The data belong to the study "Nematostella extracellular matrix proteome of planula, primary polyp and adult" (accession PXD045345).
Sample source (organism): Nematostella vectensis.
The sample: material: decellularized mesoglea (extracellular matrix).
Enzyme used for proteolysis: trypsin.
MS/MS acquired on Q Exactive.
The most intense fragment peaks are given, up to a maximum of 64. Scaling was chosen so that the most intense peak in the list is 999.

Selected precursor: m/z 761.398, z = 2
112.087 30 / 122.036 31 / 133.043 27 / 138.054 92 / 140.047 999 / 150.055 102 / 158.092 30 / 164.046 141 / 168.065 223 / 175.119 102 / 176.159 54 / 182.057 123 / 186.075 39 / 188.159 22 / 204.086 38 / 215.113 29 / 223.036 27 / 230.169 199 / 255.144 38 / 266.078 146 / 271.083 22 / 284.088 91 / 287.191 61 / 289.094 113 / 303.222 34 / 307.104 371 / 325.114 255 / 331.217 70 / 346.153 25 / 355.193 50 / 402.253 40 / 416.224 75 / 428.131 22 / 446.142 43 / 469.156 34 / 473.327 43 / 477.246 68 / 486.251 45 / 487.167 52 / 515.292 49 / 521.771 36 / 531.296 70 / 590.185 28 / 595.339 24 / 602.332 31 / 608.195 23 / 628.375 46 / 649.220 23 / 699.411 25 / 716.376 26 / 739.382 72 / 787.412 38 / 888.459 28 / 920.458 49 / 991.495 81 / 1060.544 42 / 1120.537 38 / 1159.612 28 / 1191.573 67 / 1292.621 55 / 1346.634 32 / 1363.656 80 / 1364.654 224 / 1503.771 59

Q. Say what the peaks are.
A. y1 +R 175.119, y10 920.458, y11 +A 991.495, y12 +E 1120.537, y13 +A 1191.573, b1 +(+229.16)-T 331.217, b2 +A 402.253, b3 +E 531.296, b4 +A 602.332, b6 +GG 716.376, b7 +A 787.412, b8 +T 888.459, b10 +TA 1060.544, b11 +V 1159.612, y1-NH3 158.092, y2-NH3 215.113, y3-NH3 346.153, a1 303.222, immonium R-NH3 112.087, cleaved tag 230.169

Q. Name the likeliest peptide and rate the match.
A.
  (+229.16)-TAEAGGATTAVMGR (99%)

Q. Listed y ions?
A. y1, y10, y11, y12 and y13.